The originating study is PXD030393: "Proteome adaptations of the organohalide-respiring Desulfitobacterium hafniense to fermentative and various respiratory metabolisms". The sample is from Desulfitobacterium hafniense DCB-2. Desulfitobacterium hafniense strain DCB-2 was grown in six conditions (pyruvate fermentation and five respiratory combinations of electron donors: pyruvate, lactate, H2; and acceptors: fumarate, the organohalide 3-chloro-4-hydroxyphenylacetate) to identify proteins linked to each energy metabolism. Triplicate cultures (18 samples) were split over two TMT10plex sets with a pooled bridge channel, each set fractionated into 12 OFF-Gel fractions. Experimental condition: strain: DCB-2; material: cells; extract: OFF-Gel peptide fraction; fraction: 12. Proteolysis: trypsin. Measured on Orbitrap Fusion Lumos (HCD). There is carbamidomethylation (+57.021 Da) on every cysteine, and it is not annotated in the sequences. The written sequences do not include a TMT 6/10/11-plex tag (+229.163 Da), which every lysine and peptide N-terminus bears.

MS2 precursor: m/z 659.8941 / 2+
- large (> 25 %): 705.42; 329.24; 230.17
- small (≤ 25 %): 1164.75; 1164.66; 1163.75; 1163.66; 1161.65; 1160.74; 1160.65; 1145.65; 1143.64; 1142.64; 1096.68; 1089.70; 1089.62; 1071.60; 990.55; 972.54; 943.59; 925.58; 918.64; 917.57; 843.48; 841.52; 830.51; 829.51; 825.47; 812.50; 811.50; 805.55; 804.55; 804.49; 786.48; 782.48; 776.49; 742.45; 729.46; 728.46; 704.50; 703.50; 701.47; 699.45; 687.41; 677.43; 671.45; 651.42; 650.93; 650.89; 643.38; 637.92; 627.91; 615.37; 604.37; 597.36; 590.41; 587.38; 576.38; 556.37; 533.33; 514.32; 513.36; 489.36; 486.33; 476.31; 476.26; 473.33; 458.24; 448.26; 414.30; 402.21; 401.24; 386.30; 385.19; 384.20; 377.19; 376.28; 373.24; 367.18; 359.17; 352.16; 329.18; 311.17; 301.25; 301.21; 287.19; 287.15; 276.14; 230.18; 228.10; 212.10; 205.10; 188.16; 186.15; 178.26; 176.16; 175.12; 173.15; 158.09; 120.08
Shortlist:
#1 VFGATVIP[Oxidation]NR (likely)
Annotation:
* 120.08 = immonium F
* 158.09 = y1-NH3
* 175.12 = y1
* 230.17 = tag ion
* 276.14 = FGA internal
* 301.25 = a1
* 329.18 = GATV internal
* 329.24 = b1
* 377.19 = FGAT internal
* 384.20 = y3-H2O
* 385.19 = y3-NH3
* 402.21 = y3
* 476.31 = b2
* 533.33 = b3
* 576.38 = a4
* 604.37 = b4
* 650.89 = precursor-H2O 2+
* 677.43 = a5
* 687.41 = b5-H2O
* 705.42 = b5
* 776.49 = a6
* 786.48 = b6-H2O
* 804.49 = b6
* 825.47 = y8-H2O
* 843.48 = y8
* 917.57 = b7
* 972.54 = y9-H2O
* 990.55 = y9